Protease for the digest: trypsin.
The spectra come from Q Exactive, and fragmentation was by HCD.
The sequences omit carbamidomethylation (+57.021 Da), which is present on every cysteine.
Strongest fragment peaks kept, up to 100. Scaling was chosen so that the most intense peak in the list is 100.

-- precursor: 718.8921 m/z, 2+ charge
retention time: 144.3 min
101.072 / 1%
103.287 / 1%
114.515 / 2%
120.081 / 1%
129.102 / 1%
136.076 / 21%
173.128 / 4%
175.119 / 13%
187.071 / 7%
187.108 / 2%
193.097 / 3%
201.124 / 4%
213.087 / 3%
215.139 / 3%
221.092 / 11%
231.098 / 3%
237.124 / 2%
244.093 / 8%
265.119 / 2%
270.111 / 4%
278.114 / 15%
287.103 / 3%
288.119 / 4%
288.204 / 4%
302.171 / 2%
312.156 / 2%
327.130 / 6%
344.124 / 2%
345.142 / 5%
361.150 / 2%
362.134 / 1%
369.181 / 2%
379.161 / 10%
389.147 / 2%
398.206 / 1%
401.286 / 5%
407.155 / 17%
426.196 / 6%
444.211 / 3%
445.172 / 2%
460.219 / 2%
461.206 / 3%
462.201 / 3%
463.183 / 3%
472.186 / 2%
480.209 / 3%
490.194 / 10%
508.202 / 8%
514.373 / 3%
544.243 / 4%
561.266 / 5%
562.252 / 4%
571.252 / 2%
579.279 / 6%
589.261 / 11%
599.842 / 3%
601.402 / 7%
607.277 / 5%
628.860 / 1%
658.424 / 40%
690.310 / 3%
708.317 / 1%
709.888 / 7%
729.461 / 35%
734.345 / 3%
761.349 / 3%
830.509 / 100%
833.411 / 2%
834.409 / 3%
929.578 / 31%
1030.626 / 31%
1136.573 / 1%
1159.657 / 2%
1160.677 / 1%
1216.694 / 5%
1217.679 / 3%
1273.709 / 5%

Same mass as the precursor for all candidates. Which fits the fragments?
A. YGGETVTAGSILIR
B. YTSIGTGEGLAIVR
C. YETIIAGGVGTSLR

Selected: A, YGGETVTAGSILIR. Matching the b and y ions to the spectrum gives 19 for A, 3 for B and 3 for C.

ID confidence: 99%
Fragment ions: y1 +R 175.119, y2 +I 288.204, y3 +L 401.286, y4 +I 514.373, y5 +S 601.402, y6 +G 658.424, y7 +A 729.461, y8 +T 830.509, y9 +V 929.578, y10 +T 1030.626, y11 +E 1159.657, y12 +G 1216.694, y13 +G 1273.709, b2 +YG 221.092, b3 +G 278.114, b4 +E 407.155, b5 +T 508.202, b6 +V 607.277, b7 +T 708.317, y12-H2O++ 599.842, b4-H2O 389.147, b5-H2O 490.194, b6-H2O 589.261, b7-H2O 690.310, b8-H2O 761.349, a2 193.097, a4 379.161, a5 480.209, a6 579.279, prec-H2O++ 709.888, internal TV-CO 173.128, internal GE 187.071, internal TV 201.124, internal ET-H2O 213.087, internal ET 231.098, internal GGE 244.093, internal GET-H2O 270.111, internal GET 288.119, internal TVT 302.171, internal GGET 345.142, immonium Y 136.076